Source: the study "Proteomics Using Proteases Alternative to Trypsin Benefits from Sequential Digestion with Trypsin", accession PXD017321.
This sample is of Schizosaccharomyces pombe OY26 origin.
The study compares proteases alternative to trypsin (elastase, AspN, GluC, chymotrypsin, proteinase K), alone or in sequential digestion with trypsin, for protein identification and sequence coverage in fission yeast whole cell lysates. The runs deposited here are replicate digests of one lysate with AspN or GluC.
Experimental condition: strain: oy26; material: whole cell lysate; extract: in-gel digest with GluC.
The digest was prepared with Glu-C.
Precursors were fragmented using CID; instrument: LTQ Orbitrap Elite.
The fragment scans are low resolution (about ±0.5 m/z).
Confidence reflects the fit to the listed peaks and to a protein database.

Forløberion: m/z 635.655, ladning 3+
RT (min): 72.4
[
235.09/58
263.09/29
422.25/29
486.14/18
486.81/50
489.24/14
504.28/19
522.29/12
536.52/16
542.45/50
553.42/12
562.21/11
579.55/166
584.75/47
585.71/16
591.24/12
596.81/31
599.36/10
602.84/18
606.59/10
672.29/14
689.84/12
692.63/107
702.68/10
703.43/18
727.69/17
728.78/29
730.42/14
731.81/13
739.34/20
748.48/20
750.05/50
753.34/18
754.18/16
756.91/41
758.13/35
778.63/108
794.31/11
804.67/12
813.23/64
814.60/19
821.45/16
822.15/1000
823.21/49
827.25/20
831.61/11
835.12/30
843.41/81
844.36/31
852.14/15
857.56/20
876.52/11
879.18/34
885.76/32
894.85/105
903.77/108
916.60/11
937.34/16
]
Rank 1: VYSGDLIWKPQGRQEE - confident
Matched intensity: 66% | Backbone bonds with an ion: 7 of 15 | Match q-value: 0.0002 | Taxon: Schizosaccharomyces pombe
Fragment assignments: 822.15 [y14²⁺]; 579.55 [y9²⁺]; 778.63 [y13²⁺]; 903.77 [y15²⁺]; 692.63 [y11²⁺]; 894.85 [y15-H2O²⁺ or y15-NH3²⁺]; 843.41 [y7]; 235.09 [a2]; 750.05 [y12²⁺]; 844.36 [y7 M+1]; 422.25 [y7²⁺]; 263.09 [b2]; 748.48 [b7]